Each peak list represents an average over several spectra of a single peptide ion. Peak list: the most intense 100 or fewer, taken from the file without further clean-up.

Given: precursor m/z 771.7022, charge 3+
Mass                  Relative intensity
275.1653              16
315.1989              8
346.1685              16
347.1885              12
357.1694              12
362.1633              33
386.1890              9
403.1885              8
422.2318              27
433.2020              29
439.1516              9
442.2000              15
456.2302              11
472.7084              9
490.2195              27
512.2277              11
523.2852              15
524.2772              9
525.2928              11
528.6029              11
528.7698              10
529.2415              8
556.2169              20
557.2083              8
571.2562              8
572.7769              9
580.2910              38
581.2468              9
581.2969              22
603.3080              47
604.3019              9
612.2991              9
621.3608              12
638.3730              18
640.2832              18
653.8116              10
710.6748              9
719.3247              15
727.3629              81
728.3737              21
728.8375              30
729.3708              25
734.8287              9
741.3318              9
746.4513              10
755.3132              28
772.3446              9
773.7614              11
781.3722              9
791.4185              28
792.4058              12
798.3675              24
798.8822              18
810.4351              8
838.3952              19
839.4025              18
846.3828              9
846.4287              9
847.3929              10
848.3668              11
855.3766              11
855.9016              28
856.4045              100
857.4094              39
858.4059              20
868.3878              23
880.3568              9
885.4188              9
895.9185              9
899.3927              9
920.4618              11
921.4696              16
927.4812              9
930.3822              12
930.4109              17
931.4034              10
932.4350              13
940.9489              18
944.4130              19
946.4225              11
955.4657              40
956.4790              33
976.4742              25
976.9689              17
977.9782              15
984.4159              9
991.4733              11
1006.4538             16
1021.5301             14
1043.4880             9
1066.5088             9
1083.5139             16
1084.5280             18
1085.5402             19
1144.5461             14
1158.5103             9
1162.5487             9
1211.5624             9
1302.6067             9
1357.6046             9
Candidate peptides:
1) DVFAGIDPDLDAQ(deam)VEFGTFQK (high)
Calculated monoisotopic mass: 2312.0849 Da
Matched intensity: 54%
Backbone bonds with an ion: 16 of 20
Fragment annotation: 275.1653 -> y2, 357.1694 -> int AGID, 362.1633 -> b3, 422.2318 -> y3, 433.2020 -> b4, 490.2195 -> b5, 512.2277 -> int PDLDA, 523.2852 -> y4, 580.2910 -> y5, 581.2969 -> y5 M+1, 603.3080 -> b6, 604.3019 -> b6 M+1, 727.3629 -> y6, 728.3737 -> y6 M+1, 741.3318 -> y13-NH3^2+, 798.3675 -> y14^2+, 798.8822 -> y14^2+ M+1, 838.3952 -> y7-H2O, 839.4025 -> y7-H2O M+1, 855.9016 -> y15^2+, 856.4045 -> y7, 857.4094 -> y7 M+1, 858.4059 -> y7 M+2, 930.4109 -> b9, 931.4034 -> b9 M+1, 932.4350 -> y17-NH3^2+, 940.9489 -> y17^2+, 955.4657 -> y8, 956.4790 -> y8 M+1, 976.4742 -> y18^2+, 976.9689 -> y18^2+ M+1, 1043.4880 -> b10, 1066.5088 -> y9-H2O, 1084.5280 -> y9, 1085.5402 -> y9 M+1, 1158.5103 -> b11, 1211.5624 -> b12-H2O

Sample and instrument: Species sampled: Zea mays. The method of fragmentation was CID.